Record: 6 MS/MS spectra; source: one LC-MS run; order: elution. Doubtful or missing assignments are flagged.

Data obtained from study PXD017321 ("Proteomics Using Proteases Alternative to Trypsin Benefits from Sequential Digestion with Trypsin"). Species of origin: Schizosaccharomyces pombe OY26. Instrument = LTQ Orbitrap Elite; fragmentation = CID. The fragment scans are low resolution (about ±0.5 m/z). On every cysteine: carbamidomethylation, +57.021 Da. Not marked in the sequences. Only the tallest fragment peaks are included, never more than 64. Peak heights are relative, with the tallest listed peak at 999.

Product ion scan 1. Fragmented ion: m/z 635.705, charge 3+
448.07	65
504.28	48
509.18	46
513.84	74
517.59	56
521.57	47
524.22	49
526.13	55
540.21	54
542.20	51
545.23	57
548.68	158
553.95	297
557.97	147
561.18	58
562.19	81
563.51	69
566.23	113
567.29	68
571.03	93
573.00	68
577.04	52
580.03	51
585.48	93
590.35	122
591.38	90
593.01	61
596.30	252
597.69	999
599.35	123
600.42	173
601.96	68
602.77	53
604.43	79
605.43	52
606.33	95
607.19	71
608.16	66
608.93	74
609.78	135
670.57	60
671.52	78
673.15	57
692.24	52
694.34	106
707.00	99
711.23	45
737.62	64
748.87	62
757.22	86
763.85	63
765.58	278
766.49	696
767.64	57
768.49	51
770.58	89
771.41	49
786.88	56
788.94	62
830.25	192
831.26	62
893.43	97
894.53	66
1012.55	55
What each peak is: 509.18: y4; 566.23: y5 +G; 694.34: y6 +K; 893.43: y8 +KA; 830.25: y15(2+); 553.95: y15(3+); 545.23: b5; 1012.55: b9; 571.03: b10(2+) +K; 606.33: b11(2+) +A; 596.30: b16(3+); 597.69: y16(3+) or b11-H2O(2+); 894.53: y8 13C
Peptide call: DMKGLKILIKAKGKCTT
Confidence: 0.99
Close rivals: -
Formula: C83H153N23O23S2
Monoisotopic mass: 1904.0951 Da
From protein: Aconitate hydratase, mitochondrial (SPAC24C9.06c, O13966)
Stretches of unproven order: D1-M2, K3-L5, K6-I9, K14-T16

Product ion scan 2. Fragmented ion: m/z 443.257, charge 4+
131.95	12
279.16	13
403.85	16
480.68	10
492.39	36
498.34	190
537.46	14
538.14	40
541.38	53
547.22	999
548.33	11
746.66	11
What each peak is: 279.16: y2 +FL; 498.34: b13(3+); 547.22: b10(2+) or b14(3+)
Peptide call: DAGKKILKHTNWVFL
Confidence: 0.60
Close rivals: -

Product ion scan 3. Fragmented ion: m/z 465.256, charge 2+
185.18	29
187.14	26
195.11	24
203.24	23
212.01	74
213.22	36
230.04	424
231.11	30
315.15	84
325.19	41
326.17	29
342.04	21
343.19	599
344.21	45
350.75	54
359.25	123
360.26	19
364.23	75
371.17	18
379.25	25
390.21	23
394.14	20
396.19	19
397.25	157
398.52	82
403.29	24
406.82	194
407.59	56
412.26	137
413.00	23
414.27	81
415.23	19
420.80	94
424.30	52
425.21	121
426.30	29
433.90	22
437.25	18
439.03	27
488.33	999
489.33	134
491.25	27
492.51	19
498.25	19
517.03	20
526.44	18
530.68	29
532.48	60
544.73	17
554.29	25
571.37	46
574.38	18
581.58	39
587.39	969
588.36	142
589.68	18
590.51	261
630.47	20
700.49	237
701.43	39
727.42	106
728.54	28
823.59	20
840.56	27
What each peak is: 203.24: y2 +LA; 359.25: y3 +R; 488.33: y4 +E; 587.39: y5 +V; 700.49: y6 +L; 350.75: y6(2+); 230.04: b2 +DN; 343.19: b3 +L; 571.37: b5 +VE; 727.42: b6 +R; 840.56: b7 +L; 420.80: b7(2+); 185.18: y2-H2O; 212.01: b2-H2O; 325.19: b3-H2O; 424.30: b4-H2O; 425.21: b4-NH3; 554.29: b5-NH3; 315.15: a3; 414.27: a4; 360.26: y3 13C; 426.30: b4-NH3 13C; 489.33: y4 13C; 588.36: y5 13C; 701.43: y6 13C; 728.54: b6 13C
Peptide call: DNLVERLA
Confidence: 0.99
Close rivals: -
Formula: C39H68N12O14
Monoisotopic mass: 928.4978 Da
From protein: Zinc-type alcohol dehydrogenase-like protein C16A3.02c (SPBC16A3.02c, O42909)
Stretches of unproven order: D1-N2

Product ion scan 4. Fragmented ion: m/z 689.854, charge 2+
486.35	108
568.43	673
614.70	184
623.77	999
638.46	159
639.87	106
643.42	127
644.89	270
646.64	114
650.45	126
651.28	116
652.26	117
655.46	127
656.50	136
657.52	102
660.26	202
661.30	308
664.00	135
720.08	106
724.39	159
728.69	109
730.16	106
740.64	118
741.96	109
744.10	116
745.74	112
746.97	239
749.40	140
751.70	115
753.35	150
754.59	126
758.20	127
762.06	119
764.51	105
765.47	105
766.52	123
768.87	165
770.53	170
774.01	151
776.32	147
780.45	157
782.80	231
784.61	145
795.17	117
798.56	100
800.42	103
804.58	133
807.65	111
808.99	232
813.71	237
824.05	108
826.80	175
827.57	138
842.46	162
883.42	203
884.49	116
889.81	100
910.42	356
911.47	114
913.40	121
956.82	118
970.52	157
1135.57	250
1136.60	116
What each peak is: 724.39: y6; 910.42: y7 +W; 1135.57: y9 +PK; 568.43: y9(2+); 911.47: y7 13C; 1136.60: y9 13C
Peptide call: DQPKWKELTSF
Confidence: 0.90
Close rivals: -
Formula: C64H95N15O19
Monoisotopic mass: 1377.6929 Da
From protein: Multifunctional protein ura1 (ura1, Q09794)
Stretches of unproven order: D1-Q2, P3-K4, K6-F11

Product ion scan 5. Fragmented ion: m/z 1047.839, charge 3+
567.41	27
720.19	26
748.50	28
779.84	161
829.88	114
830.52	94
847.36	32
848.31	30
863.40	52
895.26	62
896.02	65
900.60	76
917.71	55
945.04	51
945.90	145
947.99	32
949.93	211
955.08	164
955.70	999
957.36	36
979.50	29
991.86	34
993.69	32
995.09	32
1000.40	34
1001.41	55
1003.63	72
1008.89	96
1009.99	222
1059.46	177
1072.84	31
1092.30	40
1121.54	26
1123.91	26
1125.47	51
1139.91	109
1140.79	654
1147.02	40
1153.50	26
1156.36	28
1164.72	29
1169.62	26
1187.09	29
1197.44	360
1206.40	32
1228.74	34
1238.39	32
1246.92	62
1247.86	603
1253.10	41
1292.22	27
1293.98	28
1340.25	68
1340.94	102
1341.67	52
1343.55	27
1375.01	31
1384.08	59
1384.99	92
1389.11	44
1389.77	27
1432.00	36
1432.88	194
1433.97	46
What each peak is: 1003.63: y7; 779.84: y12(2+); 829.88: y13(2+) +T; 945.04: y15(2+) +VM; 1008.89: y16(2+) +Q; 1139.91: y18(2+) +YV; 1340.25: y21(2+) +WTL; 1009.99: y24(3+) +YPS; 863.40: b7; 1125.47: b9 +YV; 955.08: b23(3+) or y23(3+)
Peptide call: DYPSWTLYVQVMTPQEAEKYRYNIF
Confidence: 0.90
Close rivals: -
Formula: C147H209N33O42S
Monoisotopic mass: 3140.4954 Da
From protein: Catalase (cta1, P55306)
Stretches of unproven order: Y2-S4, W5-L7, Y8-V9, V11-M12, P14-E18, K19-F25

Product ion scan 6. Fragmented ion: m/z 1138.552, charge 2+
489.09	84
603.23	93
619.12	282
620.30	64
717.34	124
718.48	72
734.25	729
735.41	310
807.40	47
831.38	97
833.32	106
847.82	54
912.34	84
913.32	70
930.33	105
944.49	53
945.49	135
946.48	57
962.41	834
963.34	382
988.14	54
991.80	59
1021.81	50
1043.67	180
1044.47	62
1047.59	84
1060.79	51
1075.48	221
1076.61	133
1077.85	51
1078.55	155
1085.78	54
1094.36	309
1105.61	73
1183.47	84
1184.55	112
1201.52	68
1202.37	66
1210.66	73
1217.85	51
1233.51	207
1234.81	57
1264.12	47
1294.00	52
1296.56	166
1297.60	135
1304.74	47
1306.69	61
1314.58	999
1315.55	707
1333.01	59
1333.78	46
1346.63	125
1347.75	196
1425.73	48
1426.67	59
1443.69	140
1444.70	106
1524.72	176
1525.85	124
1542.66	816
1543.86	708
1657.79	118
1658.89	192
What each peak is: 619.12: y5; 734.25: y6 +D; 833.32: y7 +V; 962.41: y8 +E; 1075.48: y9 +I; 1233.51: y11 +SA; 1346.63: y12 +L; 831.38: b8; 930.33: b9 +V; 1201.52: b12 +LSA; 1314.58: b13 +I; 1443.69: b14 +E; 1542.66: b15 +V; 1657.79: b16 +D; 717.34: y6-NH3; 944.49: y8-H2O; 912.34: b9-H2O; 1183.47: b12-H2O; 1296.56: b13-H2O; 1425.73: b14-H2O; 1524.72: b15-H2O; 620.30: y5 13C; 718.48: y6-NH3 13C; 735.41: y6 13C; 963.34: y8 13C; 1076.61: y9 13C; 1297.60: b13-H2O 13C; 1315.55: b13 13C; 1444.70: b14 13C; 1525.85: b15-H2O 13C
Peptide call: DPLAMDTSVLSAIEVDPFENL
Confidence: 0.90
Close rivals: -
Formula: C100H158N22O36S
Monoisotopic mass: 2275.0930 Da
From protein: Hexokinase-1 (hxk1, Q09756)
Stretches of unproven order: D1-S8, S11-A12, P17-L21